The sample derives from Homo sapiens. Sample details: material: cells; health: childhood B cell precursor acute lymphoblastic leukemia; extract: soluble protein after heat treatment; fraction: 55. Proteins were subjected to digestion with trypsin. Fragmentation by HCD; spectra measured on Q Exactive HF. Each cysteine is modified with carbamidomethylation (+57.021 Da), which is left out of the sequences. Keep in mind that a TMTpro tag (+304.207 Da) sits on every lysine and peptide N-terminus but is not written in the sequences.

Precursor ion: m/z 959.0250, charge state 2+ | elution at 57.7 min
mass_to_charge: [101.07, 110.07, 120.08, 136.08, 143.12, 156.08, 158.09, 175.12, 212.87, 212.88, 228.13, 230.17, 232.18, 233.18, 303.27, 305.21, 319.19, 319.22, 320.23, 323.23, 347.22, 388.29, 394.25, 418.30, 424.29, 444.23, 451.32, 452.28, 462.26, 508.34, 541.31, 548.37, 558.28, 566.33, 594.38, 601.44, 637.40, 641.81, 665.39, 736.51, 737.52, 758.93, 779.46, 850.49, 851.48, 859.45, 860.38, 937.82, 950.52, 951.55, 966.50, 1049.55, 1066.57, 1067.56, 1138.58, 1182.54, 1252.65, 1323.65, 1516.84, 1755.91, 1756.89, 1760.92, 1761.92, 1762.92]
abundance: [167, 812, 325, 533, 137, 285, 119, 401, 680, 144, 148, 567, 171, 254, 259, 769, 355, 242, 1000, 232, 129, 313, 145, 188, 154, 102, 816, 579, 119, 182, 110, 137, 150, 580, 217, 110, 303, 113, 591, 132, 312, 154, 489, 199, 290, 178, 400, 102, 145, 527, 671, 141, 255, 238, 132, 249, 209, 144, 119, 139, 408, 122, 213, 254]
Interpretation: FNVWDTAGQE[Methyl]K (confidence 0.90)
Molecular formula: C75[13C]14H135N17[15N]4O25 | Mass error: +3.4 ppm | Cleavages seen: 9 of 10 | Protein match: GTP-binding nuclear protein Ran (RAN, P62826) | Location: 61-71 | Taxon: Homo sapiens | Observed mass: 1916.035 Da
What each peak is: 451.32 y1 | 594.38 y2 | 779.46 y4 | 850.49 y5 | 951.55 y6 | 1066.57 y7 | 1252.65 y8 | 452.28 b1 | 566.33 b2 | 665.39 b3 | 851.48 b4 | 966.50 b5 | 1067.56 b6 | 1138.58 b7 | 1049.55 b6-H2O | 424.29 a1 | 637.40 a3 | 101.07 immonium Q | 120.08 immonium F | 305.21 tag ion